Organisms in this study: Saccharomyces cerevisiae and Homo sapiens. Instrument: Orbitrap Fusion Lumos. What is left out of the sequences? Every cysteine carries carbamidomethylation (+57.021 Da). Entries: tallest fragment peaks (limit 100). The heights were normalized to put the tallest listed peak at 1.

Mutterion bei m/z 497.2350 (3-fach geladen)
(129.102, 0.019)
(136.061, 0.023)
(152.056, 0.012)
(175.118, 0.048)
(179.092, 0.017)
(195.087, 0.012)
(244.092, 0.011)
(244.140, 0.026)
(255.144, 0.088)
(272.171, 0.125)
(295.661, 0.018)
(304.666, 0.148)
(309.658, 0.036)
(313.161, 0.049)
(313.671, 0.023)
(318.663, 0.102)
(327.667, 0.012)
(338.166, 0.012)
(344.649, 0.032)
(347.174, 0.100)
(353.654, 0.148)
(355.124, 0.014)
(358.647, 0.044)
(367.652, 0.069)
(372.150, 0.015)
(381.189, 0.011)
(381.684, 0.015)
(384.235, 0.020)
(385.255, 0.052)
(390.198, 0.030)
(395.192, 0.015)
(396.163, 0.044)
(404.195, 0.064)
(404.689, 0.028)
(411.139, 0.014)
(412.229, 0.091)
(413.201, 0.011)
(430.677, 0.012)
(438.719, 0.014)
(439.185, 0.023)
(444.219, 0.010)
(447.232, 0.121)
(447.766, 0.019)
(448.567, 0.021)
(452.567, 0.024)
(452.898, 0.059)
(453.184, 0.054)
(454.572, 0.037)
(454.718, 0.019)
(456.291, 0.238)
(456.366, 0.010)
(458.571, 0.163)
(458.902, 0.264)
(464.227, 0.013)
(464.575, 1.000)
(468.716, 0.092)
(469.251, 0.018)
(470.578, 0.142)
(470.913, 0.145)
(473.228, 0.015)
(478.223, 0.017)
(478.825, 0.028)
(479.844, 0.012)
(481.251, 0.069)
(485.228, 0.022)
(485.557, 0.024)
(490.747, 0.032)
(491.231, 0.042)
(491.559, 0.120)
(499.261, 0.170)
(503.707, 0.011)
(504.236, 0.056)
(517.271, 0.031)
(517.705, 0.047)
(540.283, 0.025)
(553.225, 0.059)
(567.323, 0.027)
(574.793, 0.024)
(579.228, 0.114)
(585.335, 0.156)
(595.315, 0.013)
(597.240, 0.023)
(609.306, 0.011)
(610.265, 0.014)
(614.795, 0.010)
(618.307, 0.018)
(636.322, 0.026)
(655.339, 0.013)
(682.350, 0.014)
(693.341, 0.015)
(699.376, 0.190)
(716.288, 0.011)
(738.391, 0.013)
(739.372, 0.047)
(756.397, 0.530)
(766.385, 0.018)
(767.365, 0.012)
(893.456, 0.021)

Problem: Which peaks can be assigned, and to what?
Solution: {"y1 +R": 175.118, "y2 +P": 272.171, "y3 +I": 385.255, "y4 +A": 456.291, "y5 +E": 585.335, "y6 +N": 699.376, "y7 +G": 756.397, "y8 +H": 893.456, "y8^2": 447.232, "y9^2 +S": 490.747, "y10^2 +V": 540.283, "b2 +RS": 244.140, "b3 +S[+79.9663]": 411.139, "b5 +VS": 597.240, "b6^2 +H": 367.652, "b7^2 +G": 396.163, "b8^2 +N": 453.184, "b9^2 +E": 517.705, "b10^2 +A": 553.225, "y2-NH3": 255.144, "y5-H2O": 567.323, "y6-NH3": 682.350, "y7-H2O": 738.391, "y7-NH3": 739.372, "y8-NH3^2": 438.719, "y11-H3PO4^2": 574.793, "y12-H3PO4^2": 618.307, "b3-H3PO4": 313.161, "b4-H3PO4": 412.229, "b5-H3PO4": 499.261, "b5-H2O": 579.228, "b6-H3PO4": 636.322, "b6-H2O": 716.288, "b6-H3PO4^2": 318.663, "b6-H2O^2": 358.647, "b7-H3PO4": 693.341, "b7-H3PO4^2": 347.174, "b8-H3PO4^2": 404.195, "b9-H3PO4^2": 468.716, "b10-H3PO4^2": 504.236, "b12-H3PO4^2": 609.306, "prec-H3PO4^3": 464.575, "prec-H2O^3": 491.231, "prec-NH3^3": 491.559, "internal HG": 195.087, "internal NE": 244.092, "internal GNEA": 372.150, "internal VSHG": 381.189}

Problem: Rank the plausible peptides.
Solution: RSS[+79.9663]VSHGNEAIPR
Confidence: 90%
Runners-up: RS[+79.9663]SVSHGNEAIPR, probability 5%

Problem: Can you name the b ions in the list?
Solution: b2, b3, b5, b6, b7, b8, b9 and b10.

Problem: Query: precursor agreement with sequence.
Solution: With a calculated m/z of 497.2351, the error comes to -0.2 ppm.